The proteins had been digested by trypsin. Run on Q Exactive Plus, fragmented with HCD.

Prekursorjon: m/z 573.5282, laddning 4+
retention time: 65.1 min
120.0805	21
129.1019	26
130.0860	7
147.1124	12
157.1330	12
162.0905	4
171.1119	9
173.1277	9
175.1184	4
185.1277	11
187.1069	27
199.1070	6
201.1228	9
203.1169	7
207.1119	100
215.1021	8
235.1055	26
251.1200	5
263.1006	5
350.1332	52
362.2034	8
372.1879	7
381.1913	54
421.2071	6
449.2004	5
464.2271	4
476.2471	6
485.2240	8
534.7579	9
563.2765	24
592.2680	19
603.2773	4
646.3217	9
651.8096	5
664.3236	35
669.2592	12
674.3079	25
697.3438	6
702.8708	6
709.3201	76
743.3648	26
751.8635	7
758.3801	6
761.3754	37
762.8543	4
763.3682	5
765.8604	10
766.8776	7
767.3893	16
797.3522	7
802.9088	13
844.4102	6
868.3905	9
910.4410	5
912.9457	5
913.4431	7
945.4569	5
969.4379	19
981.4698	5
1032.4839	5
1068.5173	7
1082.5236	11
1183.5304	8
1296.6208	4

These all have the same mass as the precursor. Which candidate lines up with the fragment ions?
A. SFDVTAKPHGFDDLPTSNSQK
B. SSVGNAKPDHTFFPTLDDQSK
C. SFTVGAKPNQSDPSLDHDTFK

A.

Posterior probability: 99%
Labelled peaks:
147.1124 → y1
362.2034 → y3
476.2471 → y4
563.2765 → y5
664.3236 → y6
761.3754 → y7
381.1913 → y7²⁺
235.1055 → b2
350.1332 → b3
449.2004 → b4
651.8096 → b12²⁺
709.3201 → b13²⁺
765.8604 → b14²⁺
129.1019 → y1-H2O
130.0860 → y1-NH3
743.3648 → y7-H2O
372.1879 → y7-H2O²⁺
762.8543 → y14-H2O²⁺
912.9457 → y17-H2O²⁺
913.4431 → y17-NH3²⁺
603.2773 → b6-H2O
207.1119 → a2
421.2071 → a4
171.1119 → internal PT-CO
173.1277 → internal VT-CO
187.1069 → internal DV-CO
199.1070 → internal PT
201.1228 → internal VT
215.1021 → internal DV
263.1006 → internal FD
669.2592 → internal PHGFDD
120.0805 → immonium F